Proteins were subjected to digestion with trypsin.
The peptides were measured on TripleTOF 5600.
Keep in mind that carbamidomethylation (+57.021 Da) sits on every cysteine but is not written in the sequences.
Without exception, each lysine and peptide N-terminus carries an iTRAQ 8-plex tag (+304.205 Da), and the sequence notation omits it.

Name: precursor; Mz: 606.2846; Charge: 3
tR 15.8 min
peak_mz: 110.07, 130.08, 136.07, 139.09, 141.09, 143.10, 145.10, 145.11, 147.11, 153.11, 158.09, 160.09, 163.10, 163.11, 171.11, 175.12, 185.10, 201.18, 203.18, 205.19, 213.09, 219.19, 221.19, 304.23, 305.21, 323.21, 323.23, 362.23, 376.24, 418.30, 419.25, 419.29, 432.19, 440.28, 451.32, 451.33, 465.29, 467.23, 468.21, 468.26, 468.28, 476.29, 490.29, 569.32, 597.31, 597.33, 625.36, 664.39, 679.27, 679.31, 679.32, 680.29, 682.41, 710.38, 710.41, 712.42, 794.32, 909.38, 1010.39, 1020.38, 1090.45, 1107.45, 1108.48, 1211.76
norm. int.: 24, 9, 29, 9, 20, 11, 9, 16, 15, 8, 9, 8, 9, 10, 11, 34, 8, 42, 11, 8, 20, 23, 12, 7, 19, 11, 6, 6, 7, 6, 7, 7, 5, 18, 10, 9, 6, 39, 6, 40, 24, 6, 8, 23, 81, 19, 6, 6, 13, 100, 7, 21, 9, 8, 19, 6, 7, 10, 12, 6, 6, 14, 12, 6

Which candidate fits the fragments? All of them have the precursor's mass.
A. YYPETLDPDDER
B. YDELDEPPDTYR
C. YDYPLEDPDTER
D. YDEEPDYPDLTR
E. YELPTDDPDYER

E
Count of matched b and y ions: 2 for A, 2 for B, 2 for C, 2 for D and 9 for E.

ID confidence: 99%
Assigned peaks: 136.07 Y immonium; 158.09 y1-17; 175.12 y1; 440.28 a1; 467.23 y3; 468.28 b1; 569.32 a2; 597.33 b2; 679.31 y5; 682.41 a3; 710.41 b3; 794.32 y6; 909.38 y7; 1010.39 y8; 1090.45 y9-17; 1107.45 y9